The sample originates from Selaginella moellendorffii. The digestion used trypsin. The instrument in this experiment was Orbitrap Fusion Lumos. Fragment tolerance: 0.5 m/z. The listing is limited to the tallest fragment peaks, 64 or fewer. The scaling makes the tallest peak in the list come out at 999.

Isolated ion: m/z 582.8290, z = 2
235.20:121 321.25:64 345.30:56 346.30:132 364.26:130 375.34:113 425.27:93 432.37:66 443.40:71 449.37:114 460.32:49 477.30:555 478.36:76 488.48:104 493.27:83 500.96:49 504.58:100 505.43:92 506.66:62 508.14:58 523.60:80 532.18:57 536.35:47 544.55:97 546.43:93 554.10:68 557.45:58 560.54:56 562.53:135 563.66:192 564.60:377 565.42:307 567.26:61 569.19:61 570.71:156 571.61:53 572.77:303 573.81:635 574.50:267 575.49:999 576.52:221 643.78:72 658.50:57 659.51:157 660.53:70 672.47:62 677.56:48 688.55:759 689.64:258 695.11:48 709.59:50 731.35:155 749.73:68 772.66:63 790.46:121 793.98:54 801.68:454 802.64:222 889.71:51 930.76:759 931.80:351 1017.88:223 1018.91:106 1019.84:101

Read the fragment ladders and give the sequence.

The precursor appears at m/z 582.8290 with charge 2+; its neutral mass is 1163.643 Da.

y ions read from the C-terminal end; the starting point is water plus a proton (19.018):
y? 375.34: +356.32 = a stretch that the mass alone does not identify
y? 488.48: +113.14 = L/I
y? 575.49: +87.01 = S
y? 688.55: +113.06 = L/I
y? 801.68: +113.13 = L/I
y? 930.76: +129.08 = E
y? 1017.88: +87.12 = S
MH+ - last y ion: 146.77 = F

b ladder, starting at 1.007 for a proton, read from the N-terminus:
b? 235.20: +234.19 = a stretch that the mass alone does not identify
b? 364.26: +129.06 = E
b? 477.30: +113.04 = L/I
b? 677.56: +200.26 = a mass that would fit A + E, or C + P, or L/I + S, or T + V
b? 790.46: +112.90 = L/I
b? 889.71: +99.25 = V
What remains between the final b ion and the whole peptide (MH+, less water)? 256.93 = a mass that would fit A + W, or E + K/Q, or R + T

Partial sequence: FSELLSLV{256.93}. Leu and Ile weigh the same, so both are written L.

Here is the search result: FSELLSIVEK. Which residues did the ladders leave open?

- EK: calculated 257.138, observed 256.93
Its calculated mass is 1163.644 Da, and the precursor gives 1163.643.

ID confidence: very high, 99%
Assigned peaks: 235.20: b2; 346.30: b3-H2O; 364.26: b3; 375.34: y3; 449.37: a4; 477.30: b4; 478.36: b4 13C; 488.48: y4; 557.45: y5-H2O; 573.81: precursor-H2O 2+; 575.49: y5; 576.52: y5 13C; 659.51: b6-H2O; 660.53: b6-H2O 13C; 677.56: b6; 688.55: y6; 689.64: y6 13C; 772.66: b7-H2O; 790.46: b7; 801.68: y7; 802.64: y7 13C; 889.71: b8; 930.76: y8; 931.80: y8 13C; 1017.88: y9; 1018.91: y9 13C